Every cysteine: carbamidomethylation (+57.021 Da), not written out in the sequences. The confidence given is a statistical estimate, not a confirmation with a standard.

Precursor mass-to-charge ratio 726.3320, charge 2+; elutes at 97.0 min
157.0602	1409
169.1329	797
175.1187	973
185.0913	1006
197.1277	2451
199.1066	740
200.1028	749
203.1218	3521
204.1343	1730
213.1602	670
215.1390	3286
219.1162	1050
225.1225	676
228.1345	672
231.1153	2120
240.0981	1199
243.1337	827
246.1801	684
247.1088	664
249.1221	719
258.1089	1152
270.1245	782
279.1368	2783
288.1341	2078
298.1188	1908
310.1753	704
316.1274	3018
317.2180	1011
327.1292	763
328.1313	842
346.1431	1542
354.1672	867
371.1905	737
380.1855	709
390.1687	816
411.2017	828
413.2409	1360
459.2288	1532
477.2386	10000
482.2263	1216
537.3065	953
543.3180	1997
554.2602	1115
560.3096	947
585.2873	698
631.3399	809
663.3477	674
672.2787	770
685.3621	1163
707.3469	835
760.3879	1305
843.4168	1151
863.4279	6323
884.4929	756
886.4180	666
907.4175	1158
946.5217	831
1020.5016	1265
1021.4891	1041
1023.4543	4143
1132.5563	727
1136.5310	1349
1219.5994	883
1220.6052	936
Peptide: EWICPNDVQYK [99%]
Modifications: only the fixed ones; Monoisotopic mass: 1450.6551 Da; Mass error: -3.9 ppm; Matched intensity: 24%; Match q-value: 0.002; Taxon: Aquifex aeolicus; Residues whose order the peaks leave open: E1-W2, P5-D7, V8-Q9, Y10-K11
Annotation: 288.1341 is a2, 298.1188 is b2-H2O, 310.1753 is y2, 316.1274 is b2, 327.1292 is PND internal, 411.2017 is b3-H2O, 537.3065 is y4, 863.4279 is y7, 1023.4543 is y8, 1136.5310 is y9

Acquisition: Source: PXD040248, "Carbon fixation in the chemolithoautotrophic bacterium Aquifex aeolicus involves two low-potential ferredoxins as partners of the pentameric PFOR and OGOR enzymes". Organism: Aquifex aeolicus. Sample conditions: strain: VF5; material: cells; medium: SME mineral medium with thiosulfate under H2/CO2; time: late exponential phase; extract: total protein extract (5% SDS), S-Trap digestion. enzyme=trypsin. These are HCD spectra acquired on Q Exactive.